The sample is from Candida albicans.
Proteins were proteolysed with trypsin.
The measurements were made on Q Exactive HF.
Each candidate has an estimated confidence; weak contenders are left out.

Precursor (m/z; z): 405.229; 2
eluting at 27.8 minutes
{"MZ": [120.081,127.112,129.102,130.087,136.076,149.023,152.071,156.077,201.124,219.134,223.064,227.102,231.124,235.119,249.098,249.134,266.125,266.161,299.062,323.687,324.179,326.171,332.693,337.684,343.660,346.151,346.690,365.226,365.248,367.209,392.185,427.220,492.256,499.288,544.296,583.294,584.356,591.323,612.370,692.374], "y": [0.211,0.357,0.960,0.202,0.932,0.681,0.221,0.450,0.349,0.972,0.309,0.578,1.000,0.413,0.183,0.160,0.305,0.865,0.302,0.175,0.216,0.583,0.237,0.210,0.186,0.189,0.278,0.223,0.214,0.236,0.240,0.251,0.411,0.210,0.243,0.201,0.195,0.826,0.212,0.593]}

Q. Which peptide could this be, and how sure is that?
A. KHPEVTV
Assignment confidence: strong

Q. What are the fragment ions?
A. y2-H2O at 201.124, y2 at 219.134, b2-NH3 at 249.134, b2 at 266.161, internal PEV at 326.171, b6-H2O++ at 337.684, b6++ at 346.690, internal PEVT at 427.220, b4 at 492.256, y5 at 544.296, b5 at 591.323, b6 at 692.374

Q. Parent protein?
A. Putative NADPH-dependent methylglyoxal reductase GRP2 (GRP2, P83775), residues 78 to 84.